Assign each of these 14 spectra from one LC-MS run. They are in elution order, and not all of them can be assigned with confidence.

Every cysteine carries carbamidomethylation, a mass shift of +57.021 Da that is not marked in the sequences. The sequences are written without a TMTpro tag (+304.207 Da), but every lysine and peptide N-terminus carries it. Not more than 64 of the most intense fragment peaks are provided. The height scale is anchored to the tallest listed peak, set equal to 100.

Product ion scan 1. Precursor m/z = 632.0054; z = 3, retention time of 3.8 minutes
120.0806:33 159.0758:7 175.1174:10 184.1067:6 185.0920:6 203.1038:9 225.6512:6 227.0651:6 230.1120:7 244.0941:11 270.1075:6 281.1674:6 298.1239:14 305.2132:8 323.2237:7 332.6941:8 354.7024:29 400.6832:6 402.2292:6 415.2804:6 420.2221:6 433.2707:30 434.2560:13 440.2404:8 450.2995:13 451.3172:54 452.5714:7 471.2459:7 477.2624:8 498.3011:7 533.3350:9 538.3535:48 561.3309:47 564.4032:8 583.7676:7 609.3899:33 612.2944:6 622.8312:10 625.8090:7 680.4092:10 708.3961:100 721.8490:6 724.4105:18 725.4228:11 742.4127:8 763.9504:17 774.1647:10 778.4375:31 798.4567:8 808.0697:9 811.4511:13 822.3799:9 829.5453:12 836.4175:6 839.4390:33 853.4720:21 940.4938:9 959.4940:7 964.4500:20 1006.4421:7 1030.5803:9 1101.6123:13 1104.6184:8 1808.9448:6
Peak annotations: 451.3172 is y1 +K, 538.3535 is y2 +S, 609.3899 is y3 +A, 724.4105 is y4 +D, 477.2624 is y6++ +TQ, 433.2707 is b1 +Q, 561.3309 is b2 +Q, 708.3961 is b3 +F, 839.4390 is b4 +M, 940.4938 is b5 +T, 533.3350 is a2, 680.4092 is a3, 159.0758 is internal-AS, 185.0920 is internal-TT-H2O, 203.1038 is internal-TT, 230.1120 is internal-TQ, 244.0941 is internal-QD, 120.0806 is imm(F), 305.2132 is tag ion
What it could be:
1. QQFMTTQDASK at M+1 0.99

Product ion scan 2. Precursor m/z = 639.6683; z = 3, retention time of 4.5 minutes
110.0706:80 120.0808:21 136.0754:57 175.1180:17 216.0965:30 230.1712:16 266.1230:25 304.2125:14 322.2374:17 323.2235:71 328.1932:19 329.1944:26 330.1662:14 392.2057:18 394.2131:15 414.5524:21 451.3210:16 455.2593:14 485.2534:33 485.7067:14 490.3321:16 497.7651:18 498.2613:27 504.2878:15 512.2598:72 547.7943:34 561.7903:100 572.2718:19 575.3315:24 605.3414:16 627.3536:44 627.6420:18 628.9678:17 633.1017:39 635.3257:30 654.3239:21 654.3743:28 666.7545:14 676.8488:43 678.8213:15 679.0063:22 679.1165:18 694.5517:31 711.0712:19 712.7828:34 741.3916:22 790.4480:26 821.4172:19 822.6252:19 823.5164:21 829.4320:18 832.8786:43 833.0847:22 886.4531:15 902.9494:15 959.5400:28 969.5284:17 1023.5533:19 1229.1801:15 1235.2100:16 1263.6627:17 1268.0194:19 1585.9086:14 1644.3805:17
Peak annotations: 328.1932 is b4++, 886.4531 is b6 +CA, 512.2598 is b7++ +H, 561.7903 is b8++ +V, 635.3257 is b9++ +F, 829.4320 is b13++, 330.1662 is y3-NH3, 676.8488 is b10-H2O++, 490.3321 is a3, 485.2534 is internal-HVFT, 110.0706 is imm(H), 120.0808 is imm(F)
What it could be:
1. AAAHCAHVFTTVSQI 0.30

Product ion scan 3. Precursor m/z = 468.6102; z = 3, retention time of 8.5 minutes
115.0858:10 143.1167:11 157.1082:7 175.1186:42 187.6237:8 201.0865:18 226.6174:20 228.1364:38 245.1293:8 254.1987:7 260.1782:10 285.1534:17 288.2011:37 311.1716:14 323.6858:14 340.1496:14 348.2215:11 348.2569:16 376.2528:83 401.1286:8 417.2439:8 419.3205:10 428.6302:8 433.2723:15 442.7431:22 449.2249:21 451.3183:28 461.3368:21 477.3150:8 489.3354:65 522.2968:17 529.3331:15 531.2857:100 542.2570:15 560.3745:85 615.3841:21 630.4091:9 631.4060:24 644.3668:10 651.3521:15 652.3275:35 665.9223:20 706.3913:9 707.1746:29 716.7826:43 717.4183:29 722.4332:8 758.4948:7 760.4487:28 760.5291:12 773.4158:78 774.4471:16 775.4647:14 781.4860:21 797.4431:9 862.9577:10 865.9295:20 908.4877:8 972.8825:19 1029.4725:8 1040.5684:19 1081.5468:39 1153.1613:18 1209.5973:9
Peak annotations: 175.1186 is y1 +R, 288.2011 is y2 +L, 417.2439 is y3 +Q[+0.9840], 531.2857 is y4 +N, 644.3668 is y5 +L, 773.4158 is y6 +E, 376.2528 is b1 +A, 489.3354 is b2 +L, 560.3745 is b3 +A, 631.4060 is b4 +A, 760.4487 is b5 +E, 157.1082 is y1-H2O, 348.2569 is a1, 461.3368 is a2, 201.0865 is internal-AE
What it could be:
1. ALAAELNQ[+0.9840]LR 0.95

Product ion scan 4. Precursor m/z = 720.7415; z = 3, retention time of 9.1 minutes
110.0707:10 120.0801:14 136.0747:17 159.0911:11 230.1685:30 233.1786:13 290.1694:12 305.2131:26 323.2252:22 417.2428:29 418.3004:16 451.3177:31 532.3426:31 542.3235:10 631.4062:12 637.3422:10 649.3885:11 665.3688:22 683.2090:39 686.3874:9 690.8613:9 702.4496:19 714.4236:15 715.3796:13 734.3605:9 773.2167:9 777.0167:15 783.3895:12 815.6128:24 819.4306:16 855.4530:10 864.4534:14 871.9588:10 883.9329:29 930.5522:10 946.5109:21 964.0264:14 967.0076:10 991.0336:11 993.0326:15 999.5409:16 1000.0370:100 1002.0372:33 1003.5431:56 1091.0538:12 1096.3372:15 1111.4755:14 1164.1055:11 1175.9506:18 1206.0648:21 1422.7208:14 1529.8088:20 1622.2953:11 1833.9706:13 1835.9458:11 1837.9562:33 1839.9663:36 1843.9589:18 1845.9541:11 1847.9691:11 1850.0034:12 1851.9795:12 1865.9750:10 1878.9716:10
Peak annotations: 451.3177 is y1 +K, 665.3688 is y9++, 1529.8088 is y11 +AE, 871.9588 is y13++ +NV, 418.3004 is b1 +L, 532.3426 is b2 +N, 631.4062 is b3 +V, 702.4496 is b4 +A, 930.5522 is b6 +EV, 305.2131 is tag ion
What it could be:
1. LNVAEVTQSEIAQK with a sodium ion in place of a proton (+21.982 Da) (unlocalised) 0.40

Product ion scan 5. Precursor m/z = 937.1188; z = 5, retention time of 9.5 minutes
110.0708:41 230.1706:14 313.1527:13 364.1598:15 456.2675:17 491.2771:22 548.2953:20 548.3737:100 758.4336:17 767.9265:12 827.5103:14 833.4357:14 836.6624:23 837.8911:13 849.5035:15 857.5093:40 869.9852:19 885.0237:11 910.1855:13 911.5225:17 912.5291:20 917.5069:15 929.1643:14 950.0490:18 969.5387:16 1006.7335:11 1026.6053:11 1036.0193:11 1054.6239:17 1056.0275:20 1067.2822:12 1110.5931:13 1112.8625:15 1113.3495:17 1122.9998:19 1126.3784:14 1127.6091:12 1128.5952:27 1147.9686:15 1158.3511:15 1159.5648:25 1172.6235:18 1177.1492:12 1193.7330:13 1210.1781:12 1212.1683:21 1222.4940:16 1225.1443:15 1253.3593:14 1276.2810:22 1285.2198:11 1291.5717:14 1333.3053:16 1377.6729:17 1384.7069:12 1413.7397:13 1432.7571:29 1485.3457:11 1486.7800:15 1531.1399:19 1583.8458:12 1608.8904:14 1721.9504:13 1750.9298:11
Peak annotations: 548.3737 is y2 +PK, 911.5225 is y5 +PEH, 456.2675 is y5++, 491.2771 is b2 +GE, 548.2953 is b3 +G, 758.4336 is b5 +PI, 857.5093 is b6 +V, 827.5103 is b11++, 885.0237 is b12++ +D, 969.5387 is b14-NH3++, 1212.1683 is b19-NH3++, 364.1598 is internal-PEH, 110.0708 is imm(H), 912.5291 is y5 M+1
What it could be:
1. GEGPIVPAPVKDEGPMVSAPIKDQDPMVPEHPK at M+3 0.80
2. GEGPIVPAPVKDEGPMVSAPIKDQ[+0.9840]DPMVPEHPK at M+2 0.05
Deamidation and a 13C precursor both add about 1 Da.

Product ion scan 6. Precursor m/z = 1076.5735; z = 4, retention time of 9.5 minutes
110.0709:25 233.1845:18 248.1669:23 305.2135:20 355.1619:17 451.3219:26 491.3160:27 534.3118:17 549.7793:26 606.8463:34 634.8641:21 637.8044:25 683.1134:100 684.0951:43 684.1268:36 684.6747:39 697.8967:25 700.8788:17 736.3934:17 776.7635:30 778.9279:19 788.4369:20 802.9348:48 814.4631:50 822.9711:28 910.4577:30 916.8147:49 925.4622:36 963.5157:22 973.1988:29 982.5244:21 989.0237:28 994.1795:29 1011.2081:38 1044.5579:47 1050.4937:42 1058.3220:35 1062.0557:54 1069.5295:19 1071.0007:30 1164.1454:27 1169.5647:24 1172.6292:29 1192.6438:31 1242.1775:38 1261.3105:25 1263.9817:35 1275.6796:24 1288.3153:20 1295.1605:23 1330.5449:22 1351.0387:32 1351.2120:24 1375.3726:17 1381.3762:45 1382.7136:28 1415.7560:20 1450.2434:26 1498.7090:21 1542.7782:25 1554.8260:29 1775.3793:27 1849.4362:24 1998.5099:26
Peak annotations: 451.3219 is y1 +K, 814.4631 is y4 +YEA, 1044.5579 is y6 +ET, 1172.6292 is y7 +Q, 1554.8260 is y11, 1164.1454 is y15++, 1192.6438 is y16++ +G, 1242.1775 is y17++ +V, 634.8641 is b5++, 910.4577 is b10++, 916.8147 is b16+++, 1011.2081 is b19+++ +PVS, 1382.7136 is b6-NH3, 305.2135 is tag ion
What it could be:
1. CKLEEMGFTDVGPENKPVSVQETYEAK at M+1 0.90

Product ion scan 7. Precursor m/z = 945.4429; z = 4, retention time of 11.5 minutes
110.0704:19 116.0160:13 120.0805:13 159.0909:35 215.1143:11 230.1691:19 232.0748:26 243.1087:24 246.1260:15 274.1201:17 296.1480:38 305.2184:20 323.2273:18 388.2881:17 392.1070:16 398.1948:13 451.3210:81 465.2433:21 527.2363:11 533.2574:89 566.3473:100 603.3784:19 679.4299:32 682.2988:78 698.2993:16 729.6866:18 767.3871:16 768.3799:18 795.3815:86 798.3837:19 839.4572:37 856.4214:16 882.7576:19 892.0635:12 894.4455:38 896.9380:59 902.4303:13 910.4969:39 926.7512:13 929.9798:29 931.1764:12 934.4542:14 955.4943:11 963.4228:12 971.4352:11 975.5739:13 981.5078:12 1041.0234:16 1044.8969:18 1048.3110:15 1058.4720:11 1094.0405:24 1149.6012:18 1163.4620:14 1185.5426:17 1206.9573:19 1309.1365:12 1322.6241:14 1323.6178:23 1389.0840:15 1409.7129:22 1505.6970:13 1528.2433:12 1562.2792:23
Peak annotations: 451.3210 is y1 +K, 566.3473 is y2 +D, 679.4299 is y3 +L, 839.4572 is y4 +C, 910.4969 is y5 +A, 1409.7129 is y9, 465.2433 is b1 +C, 682.2988 is b3 +CG, 795.3815 is b4 +L, 894.4455 is b5 +V, 1322.6241 is b10, 767.3871 is a4, 243.1087 is internal-NGA, 392.1070 is internal-CAC, 527.2363 is internal-NFQH, 110.0704 is imm(H), 120.0805 is imm(F), 159.0909 is imm(W), 1323.6178 is b10 M+1
What it could be:
1. CCGLVNGAADWGNNFQHYPELCACLDK at M+1 0.85

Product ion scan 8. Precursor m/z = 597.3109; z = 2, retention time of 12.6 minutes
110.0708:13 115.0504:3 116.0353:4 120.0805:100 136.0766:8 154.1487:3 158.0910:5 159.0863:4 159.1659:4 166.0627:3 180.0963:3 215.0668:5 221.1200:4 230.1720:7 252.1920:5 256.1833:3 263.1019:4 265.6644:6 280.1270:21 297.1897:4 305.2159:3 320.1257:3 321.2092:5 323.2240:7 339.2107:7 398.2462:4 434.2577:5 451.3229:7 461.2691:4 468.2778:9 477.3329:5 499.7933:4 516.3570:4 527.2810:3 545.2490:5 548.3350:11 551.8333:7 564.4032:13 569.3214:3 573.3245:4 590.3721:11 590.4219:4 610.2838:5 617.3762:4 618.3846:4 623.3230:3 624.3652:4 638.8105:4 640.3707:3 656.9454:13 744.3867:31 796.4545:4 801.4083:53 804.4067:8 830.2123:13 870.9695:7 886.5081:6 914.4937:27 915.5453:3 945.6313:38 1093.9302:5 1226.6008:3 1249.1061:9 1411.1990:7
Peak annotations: 280.1270 is y2 +FN, 468.2778 is b1 +Y, 744.3867 is b3 +EF, 801.4083 is b4 +G, 914.4937 is b5 +I, 115.0504 is y1-H2O, 116.0353 is y1-NH3, 263.1019 is y2-NH3, 569.3214 is a2, 120.0805 is imm(F), 136.0766 is imm(Y), 305.2159 is tag ion
What it could be:
1. YEFGIFN 0.80

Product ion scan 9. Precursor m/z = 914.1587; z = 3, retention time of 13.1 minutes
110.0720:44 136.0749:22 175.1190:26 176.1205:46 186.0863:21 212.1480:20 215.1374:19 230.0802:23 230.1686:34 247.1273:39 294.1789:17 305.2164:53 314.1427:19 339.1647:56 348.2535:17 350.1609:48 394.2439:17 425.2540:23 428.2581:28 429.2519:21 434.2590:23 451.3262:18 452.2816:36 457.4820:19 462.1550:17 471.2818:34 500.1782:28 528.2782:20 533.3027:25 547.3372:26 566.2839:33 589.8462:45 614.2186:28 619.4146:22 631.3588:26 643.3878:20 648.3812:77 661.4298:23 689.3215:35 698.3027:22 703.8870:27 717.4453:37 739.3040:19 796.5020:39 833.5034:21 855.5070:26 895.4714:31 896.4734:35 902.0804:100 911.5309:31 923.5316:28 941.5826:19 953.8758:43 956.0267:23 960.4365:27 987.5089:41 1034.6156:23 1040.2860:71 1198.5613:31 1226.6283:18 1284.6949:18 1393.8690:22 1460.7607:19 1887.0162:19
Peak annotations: 175.1190 is y1 +R, 796.5020 is y8, 911.5309 is y9 +D, 1226.6283 is y12 +GEE, 547.3372 is b2 +LE, 717.4453 is b4 +LG, 533.3027 is b7++ +HNP, 589.8462 is b8++ +L, 425.2540 is y4-NH3, 631.3588 is b9-H2O++, 110.0720 is imm(H), 136.0749 is imm(Y), 305.2164 is tag ion
What it could be:
1. LELGHNPLTYAGEEDGLALPGLR at M+1 0.90

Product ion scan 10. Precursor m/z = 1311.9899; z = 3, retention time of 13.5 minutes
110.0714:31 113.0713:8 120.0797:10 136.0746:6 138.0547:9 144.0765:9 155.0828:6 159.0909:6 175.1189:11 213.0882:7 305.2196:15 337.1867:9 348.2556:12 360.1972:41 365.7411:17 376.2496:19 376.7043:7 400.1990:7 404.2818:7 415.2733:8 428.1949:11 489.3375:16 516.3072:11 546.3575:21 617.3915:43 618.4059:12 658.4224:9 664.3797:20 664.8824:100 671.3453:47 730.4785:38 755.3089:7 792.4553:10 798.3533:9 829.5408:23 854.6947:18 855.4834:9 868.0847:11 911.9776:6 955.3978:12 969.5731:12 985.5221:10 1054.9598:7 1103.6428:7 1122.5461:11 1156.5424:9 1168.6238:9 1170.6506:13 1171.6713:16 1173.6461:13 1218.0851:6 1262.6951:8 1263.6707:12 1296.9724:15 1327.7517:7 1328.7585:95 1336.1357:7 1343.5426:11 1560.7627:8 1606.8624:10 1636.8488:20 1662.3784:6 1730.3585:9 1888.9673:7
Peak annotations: 175.1189 is y1 +R, 360.1972 is y3 +NA, 671.3453 is y6 +PVD, 1103.6428 is y7 +K, 1328.7585 is y9 +PQ, 664.8824 is y9++, 1122.5461 is y16++, 1336.1357 is y20++, 376.2496 is b1 +A, 489.3375 is b2 +L, 546.3575 is b3 +G, 617.3915 is b4 +A, 730.4785 is b5 +L, 829.5408 is b6 +V, 348.2556 is a1, 155.0828 is internal-PG, 213.0882 is internal-PD, 428.1949 is internal-PGLC, 658.4224 is internal-PQK, 159.0909 is imm(W)
What it could be:
1. ALGALVDSCAPGLCPDWESWDPQKPVDNAR at M+1 0.90

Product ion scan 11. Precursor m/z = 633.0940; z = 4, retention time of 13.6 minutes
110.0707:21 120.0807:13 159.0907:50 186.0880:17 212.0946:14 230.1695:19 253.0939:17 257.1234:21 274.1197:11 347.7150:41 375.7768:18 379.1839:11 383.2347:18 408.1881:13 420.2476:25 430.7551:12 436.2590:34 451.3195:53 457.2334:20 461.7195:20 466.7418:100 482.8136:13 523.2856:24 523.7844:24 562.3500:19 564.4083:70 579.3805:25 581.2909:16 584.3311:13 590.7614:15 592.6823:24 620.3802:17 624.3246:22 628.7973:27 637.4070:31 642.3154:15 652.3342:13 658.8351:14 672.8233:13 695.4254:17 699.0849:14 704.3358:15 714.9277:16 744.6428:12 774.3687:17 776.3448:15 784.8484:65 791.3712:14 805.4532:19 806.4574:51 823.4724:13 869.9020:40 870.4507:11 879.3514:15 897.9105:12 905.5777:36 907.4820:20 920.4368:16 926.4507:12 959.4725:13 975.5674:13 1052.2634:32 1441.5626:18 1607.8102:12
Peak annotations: 451.3195 is y1 +K, 564.4083 is y2 +L, 420.2476 is b1 +D, 652.3342 is b3 +MT, 581.2909 is b8++, 784.8484 is b11++ +YED, 869.9020 is b13++ +LG, 926.4507 is b14++ +L, 523.2856 is a2, 624.3246 is a3, 110.0707 is imm(H)
What it could be:
1. DMTDISHGYEDLGLLLK at M+1 0.99

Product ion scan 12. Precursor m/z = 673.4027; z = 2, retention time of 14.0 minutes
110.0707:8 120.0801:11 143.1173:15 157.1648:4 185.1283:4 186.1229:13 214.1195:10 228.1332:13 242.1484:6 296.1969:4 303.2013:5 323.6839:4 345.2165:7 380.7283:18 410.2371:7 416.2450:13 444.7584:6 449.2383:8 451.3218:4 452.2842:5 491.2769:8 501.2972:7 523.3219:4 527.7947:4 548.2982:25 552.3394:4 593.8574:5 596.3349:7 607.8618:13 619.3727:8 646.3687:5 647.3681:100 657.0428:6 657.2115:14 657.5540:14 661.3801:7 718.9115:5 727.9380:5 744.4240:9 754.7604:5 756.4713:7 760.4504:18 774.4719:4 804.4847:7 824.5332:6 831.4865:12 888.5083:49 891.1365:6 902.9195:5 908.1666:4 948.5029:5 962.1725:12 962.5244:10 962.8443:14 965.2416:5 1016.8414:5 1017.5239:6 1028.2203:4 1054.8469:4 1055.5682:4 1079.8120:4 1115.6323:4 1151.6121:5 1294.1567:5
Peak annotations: 491.2769 is b2 +DA, 548.2982 is b3 +G, 647.3681 is b4 +V, 760.4504 is b5 +I, 831.4865 is b6 +A, 888.5083 is b7 +G, 1115.6323 is b9 +LN, 619.3727 is a4, 228.1332 is internal-AGV, 242.1484 is internal-IAG
What it could be:
1. DAGVIAGLNVL 0.99

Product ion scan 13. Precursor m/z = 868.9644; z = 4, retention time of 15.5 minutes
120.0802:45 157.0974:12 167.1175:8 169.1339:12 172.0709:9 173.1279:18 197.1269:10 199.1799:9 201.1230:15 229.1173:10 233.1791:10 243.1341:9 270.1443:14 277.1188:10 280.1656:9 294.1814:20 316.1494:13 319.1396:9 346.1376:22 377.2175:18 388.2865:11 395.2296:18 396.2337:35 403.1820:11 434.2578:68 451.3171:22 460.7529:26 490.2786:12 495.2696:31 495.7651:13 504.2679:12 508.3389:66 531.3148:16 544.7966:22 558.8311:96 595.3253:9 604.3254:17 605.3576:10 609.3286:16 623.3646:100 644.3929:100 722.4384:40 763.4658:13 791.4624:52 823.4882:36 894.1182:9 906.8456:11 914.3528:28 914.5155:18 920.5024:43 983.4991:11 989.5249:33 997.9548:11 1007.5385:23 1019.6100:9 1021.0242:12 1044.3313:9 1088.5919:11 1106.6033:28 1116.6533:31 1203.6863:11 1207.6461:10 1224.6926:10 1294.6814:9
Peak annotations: 451.3171 is y1 +K, 508.3389 is y2 +G, 623.3646 is y3 +N[+0.9840], 722.4384 is y4 +V, 823.4882 is y5 +T, 1019.6100 is y7 +PV, 1116.6533 is y8 +P, 558.8311 is y8++, 1203.6863 is y9 +S, 434.2578 is b1 +E, 531.3148 is b2 +P, 644.3929 is b3 +L, 791.4624 is b4 +F, 920.5024 is b5 +E, 1007.5385 is b6 +S, 1106.6033 is b7 +V, 1207.6461 is b8 +T, 1294.6814 is b9 +S, 605.3576 is y3-H2O, 989.5249 is b6-H2O, 1088.5919 is b7-H2O, 763.4658 is a4, 169.1339 is internal-PV-CO, 172.0709 is internal-GN, 173.1279 is internal-VT-CO, 197.1269 is internal-PV, 201.1230 is internal-VT, 229.1173 is internal-LD, 243.1341 is internal-LE, 277.1188 is internal-FE, 294.1814 is internal-PPV, 316.1494 is internal-ESV, 319.1396 is internal-FGN, 395.2296 is internal-PPVT, 403.1820 is internal-SLDS, 120.0802 is imm(F)
What it could be:
1. EPLFESVTSLDSFGNLEVSPPVTVN[+0.9840]GK at M+1 0.90

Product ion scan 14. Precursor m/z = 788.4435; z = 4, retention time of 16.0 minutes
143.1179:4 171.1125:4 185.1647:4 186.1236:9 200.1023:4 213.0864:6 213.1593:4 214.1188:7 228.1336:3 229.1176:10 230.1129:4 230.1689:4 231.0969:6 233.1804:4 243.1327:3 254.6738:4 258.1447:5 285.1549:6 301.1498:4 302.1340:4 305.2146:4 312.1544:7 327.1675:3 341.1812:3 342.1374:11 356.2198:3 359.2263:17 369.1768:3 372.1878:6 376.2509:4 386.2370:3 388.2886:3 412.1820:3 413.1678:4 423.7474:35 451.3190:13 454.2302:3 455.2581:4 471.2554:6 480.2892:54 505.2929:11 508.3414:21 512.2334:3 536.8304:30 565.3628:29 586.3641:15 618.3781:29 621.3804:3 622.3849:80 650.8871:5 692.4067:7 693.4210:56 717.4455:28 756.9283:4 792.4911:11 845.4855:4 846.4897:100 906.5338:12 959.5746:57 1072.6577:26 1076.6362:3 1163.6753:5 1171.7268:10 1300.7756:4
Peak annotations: 451.3190 is y1 +K, 508.3414 is y2 +G, 254.6738 is y2++, 565.3628 is y3 +G, 622.3849 is y4 +G, 693.4210 is y5 +A, 792.4911 is y6 +V, 906.5338 is y7 +N, 1076.6362 is y9 +GI, 1163.6753 is y10 +S, 376.2509 is b1 +A, 505.2929 is b2 +E, 618.3781 is b3 +L, 717.4455 is b4 +V, 846.4897 is b5 +E, 959.5746 is b6 +I, 1072.6577 is b7 +I, 1171.7268 is b8 +V, 1300.7756 is b9 +E, 143.1179 is internal-GI-CO, 171.1125 is internal-GI, 185.1647 is internal-LV-CO, 186.1236 is internal-NV-CO, 200.1023 is internal-AQ, 213.0864 is internal-ET-H2O, 213.1593 is internal-LV, 214.1188 is internal-NV, 228.1336 is internal-IN, 229.1176 is internal-VE, 230.1129 is internal-QT, 231.0969 is internal-ET, 243.1327 is internal-EL, 258.1447 is internal-TGV, 285.1549 is internal-GIN, 301.1498 is internal-AQT, 302.1340 is internal-TEA, 356.2198 is internal-EII, 372.1878 is internal-SGIN, 305.2146 is tag ion
What it could be:
1. AELVEIIVETEAQTGVSGINVAGGGK at M+1 0.99

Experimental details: The sample material stems from Homo sapiens. Experimental condition: run type: fraction series; material: spinal cord tissue; extract: high-pH reversed-phase peptide fraction; fraction: 86. Proteolysis: trypsin. Measured on Orbitrap Astral (HCD).